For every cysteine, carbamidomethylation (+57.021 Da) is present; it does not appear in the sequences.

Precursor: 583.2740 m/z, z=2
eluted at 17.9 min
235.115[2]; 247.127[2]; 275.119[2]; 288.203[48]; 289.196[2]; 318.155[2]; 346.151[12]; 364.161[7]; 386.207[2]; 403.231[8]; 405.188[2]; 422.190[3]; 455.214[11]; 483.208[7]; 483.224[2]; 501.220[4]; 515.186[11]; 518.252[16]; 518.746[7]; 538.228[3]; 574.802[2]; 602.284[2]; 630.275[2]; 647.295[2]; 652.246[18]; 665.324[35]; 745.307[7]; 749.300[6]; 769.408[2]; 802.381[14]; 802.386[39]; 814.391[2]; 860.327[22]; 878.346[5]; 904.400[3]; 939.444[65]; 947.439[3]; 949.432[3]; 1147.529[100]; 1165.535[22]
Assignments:
288.203: y2 +LR
403.231: y3 +D
518.252: y4 +D
665.324: y5 +F
802.386: y6 +H
939.444: y7 +H
518.746: y8^2 +P
364.161: b3 +EPH
501.220: b4 +H
878.346: b7 +FDD
386.207: y3-NH3
346.151: b3-H2O
483.208: b4-H2O
630.275: b5-H2O
745.307: b6-H2O
860.327: b7-H2O
1165.535: parent
422.190: internal-HHF
515.186: internal-HFDD
749.300: internal-PHHFDD
Peptide call: EPHHFDDLR (confident)
Modified residues: none
Molecular formula: C51H72N16O16
Theoretical neutral mass: 1164.5312 Da
Precursor error: +1.9 ppm
Share of listed intensity explained: 64%
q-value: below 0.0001
Species: Caulobacter vibrioides
Measured neutral mass: 1164.533 Da

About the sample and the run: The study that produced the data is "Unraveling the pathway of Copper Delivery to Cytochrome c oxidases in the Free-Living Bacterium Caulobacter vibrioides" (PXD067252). The sample is from Caulobacter vibrioides NA1000. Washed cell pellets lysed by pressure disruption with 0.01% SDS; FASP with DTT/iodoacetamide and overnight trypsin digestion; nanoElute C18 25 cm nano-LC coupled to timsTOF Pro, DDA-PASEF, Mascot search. Recorded for this sample: strain: NA1000; material: whole cells. The protease used was trypsin. Instrument of acquisition: timsTOF Pro.